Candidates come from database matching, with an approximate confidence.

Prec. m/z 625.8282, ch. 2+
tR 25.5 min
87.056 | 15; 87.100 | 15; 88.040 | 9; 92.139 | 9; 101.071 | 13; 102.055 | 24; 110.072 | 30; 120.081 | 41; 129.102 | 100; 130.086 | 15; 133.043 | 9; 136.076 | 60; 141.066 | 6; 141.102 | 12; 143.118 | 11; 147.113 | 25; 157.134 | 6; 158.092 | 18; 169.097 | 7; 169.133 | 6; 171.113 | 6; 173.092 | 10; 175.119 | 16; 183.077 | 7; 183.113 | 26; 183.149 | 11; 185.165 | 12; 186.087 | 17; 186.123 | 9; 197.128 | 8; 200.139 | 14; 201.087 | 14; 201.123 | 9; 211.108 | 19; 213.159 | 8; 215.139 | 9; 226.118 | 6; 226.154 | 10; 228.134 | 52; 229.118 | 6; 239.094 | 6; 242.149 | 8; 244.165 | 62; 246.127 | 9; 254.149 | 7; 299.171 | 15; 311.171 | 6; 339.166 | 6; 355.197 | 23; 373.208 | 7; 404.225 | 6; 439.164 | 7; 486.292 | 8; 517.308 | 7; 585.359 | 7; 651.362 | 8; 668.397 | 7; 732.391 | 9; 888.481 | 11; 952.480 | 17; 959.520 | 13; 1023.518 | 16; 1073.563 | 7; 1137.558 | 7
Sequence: INAGYM[Oxidation]VLEPK 99%
Chemical formula: C56H91N13O17S
Calculated monoisotopic mass: 1249.6377 Da
Precursor mass error: +3.3 ppm
Explained intensity: 57%
Backbone bonds with an ion: 9 of 10
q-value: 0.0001
From protein: Glucose-1-phosphate cytidylyltransferase (rfbF, C7G9D9)
Species: Roseburia intestinalis
Order not shown by the fragments: G4-Y5
Peak identities:
| m/z | ion |
|---|---|
| 147.11 | y1 |
| 244.17 | y2 |
| 373.21 | y3 |
| 486.29 | y4 |
| 585.36 | y5 |
| 732.39 | y6 |
| 952.48 | y8 |
| 1023.52 | y9 |
| 1137.56 | y10 |
| 228.13 | b2 |
| 299.17 | b3 |
| 129.10 | y1-H2O |
| 130.09 | y1-NH3 |
| 226.15 | y2-H2O |
| 355.20 | y3-H2O |
| 668.40 | y6-CH4SO |
| 888.48 | y8-CH4SO |
| 959.52 | y9-CH4SO |
| 1073.56 | y10-CH4SO |
| 211.11 | b2-NH3 |
| 339.17 | b4-NH3 |
| 200.14 | a2 |
| 439.16 | int. AGYM[Oxidation] |
| 87.06 | immonium N |
| 102.06 | immonium E |
| 136.08 | immonium Y |

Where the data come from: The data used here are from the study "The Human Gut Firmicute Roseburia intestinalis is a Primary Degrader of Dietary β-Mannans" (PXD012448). The biological source of the sample is Roseburia intestinalis L1-82. Recorded for this sample: strain: L1-82; genome: PRJNA30005; medium: YCFA with 0.5% glucose; time: mid-exponential phase. The proteins were cleaved with trypsin. The peptide ions were fragmented by HCD; the mass spectrometer was Q Exactive.